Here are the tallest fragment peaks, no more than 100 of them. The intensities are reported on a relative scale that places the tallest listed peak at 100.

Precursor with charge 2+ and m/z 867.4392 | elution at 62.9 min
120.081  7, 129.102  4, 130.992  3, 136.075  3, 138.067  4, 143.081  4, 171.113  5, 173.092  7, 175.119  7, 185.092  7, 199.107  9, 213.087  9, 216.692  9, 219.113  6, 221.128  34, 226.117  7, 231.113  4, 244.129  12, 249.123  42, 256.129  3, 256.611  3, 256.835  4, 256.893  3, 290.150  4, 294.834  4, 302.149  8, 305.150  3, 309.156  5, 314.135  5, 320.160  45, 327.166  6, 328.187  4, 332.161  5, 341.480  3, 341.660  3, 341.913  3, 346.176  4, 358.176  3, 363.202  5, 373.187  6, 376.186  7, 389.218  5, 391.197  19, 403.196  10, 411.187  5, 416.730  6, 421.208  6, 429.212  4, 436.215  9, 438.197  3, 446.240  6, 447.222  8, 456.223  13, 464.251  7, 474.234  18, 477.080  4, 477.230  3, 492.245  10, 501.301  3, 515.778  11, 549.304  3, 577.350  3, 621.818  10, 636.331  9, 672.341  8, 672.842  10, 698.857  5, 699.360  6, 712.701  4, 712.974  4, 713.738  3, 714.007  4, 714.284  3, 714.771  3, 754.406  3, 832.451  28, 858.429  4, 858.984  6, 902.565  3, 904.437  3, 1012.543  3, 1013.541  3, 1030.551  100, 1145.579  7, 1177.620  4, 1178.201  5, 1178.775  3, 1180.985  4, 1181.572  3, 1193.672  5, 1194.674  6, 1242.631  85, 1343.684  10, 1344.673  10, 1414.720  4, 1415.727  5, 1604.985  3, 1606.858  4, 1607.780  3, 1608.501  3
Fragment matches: immonium F at 120.081, int. AA at 143.081, int. TP-CO at 171.113, int. AT at 173.092, y1+ at 175.119, int. PD-CO at 185.092, int. TP at 199.107, int. PD at 213.087, int. FA at 219.113, a2+ at 221.128, int. AAT-H2O at 226.117, b2-H2O+ at 231.113, int. AAT at 244.129, b2+ at 249.123, int. FAA at 290.150, b3-H2O+ at 302.149, int. TPD at 314.135, b3+ at 320.160, a4+ at 363.202, b4-H2O+ at 373.187, b4+ at 391.197, int. TPDP at 411.187, y8++ at 416.730, y4+ at 436.215, a5+ at 464.251, b5-H2O+ at 474.234, b5+ at 492.245, y10++ at 515.778, y5+ at 549.304, y12++ at 621.818, y6+ at 636.331, y13++ at 672.341, y13++ M+1 at 672.842, y14-H2O++ at 698.857, y14-H2O++ M+1 at 699.360, y8+ at 832.451, prec-H2O++ at 858.429, y10-H2O+ at 1012.543, y10-H2O+ M+1 at 1013.541, y10+ at 1030.551, y11+ at 1145.579, y12+ at 1242.631, y13+ at 1343.684, y14+ at 1414.720, y14+ M+1 at 1415.727
Possible sequences:
1) TFAATPDPTPVSISSSR 0.99
Mods: none
Elemental formula: C75H120N20O27
Calculated monoisotopic mass: 1732.8632 Da
Mass error: +0.4 ppm
Intensity explained: 71%
Cleavages seen: 11 of 16
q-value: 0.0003
Taxon: Phaffia rhodozyma
Residues whose order the peaks leave open: T1-F2, P8-T9, P10-V11

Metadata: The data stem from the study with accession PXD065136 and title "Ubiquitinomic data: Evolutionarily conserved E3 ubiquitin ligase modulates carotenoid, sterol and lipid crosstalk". Sample source (organism): Phaffia rhodozyma. Experimental condition: strain: CBS 6938; material: cells; time: 12 h culture; extract: K-ε-GG ubiquitin remnant peptide enrichment. Proteins were digested with trypsin. MS/MS on Q Exactive HF-X, fragmentation by HCD.